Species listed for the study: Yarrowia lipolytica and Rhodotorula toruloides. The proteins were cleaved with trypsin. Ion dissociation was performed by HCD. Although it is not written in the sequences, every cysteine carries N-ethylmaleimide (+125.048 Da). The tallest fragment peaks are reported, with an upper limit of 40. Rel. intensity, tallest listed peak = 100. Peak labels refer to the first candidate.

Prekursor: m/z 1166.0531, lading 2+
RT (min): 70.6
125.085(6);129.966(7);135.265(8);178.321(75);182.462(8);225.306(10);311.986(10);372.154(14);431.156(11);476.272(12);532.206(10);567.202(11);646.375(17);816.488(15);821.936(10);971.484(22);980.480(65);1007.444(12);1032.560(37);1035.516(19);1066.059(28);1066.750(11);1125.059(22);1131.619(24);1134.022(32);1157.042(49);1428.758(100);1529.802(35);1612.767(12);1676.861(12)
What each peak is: b3+ 372.154, y4+ 476.272, internal PDAM[+15.9949]T 532.206, b5-NH3+ 567.202, y6+ 646.375, y8+ 816.488, y19-H2O++ 971.484, y19++ 980.480, b10-CH4SO+ 1007.444, y10+ 1032.560, y20-H2O++ 1035.516, y11+ 1131.619, parent-H2O++ 1157.042, y14+ 1428.758, y15+ 1529.802, y16+ 1676.861
Sequence: QDQPDAM[+15.9949]TPAEVSEGLGLDTLK 90%
PTMs: oxidation on M7
Elemental formula: C97H159N25O39S
Calculated monoisotopic mass: 2330.0948 Da
Intensity explained: 64%
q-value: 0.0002
Order not shown by the fragments: Q1-Q3, P4-A6, P9-E11, S13-E14, G15-L16, G17-L18, D19-K22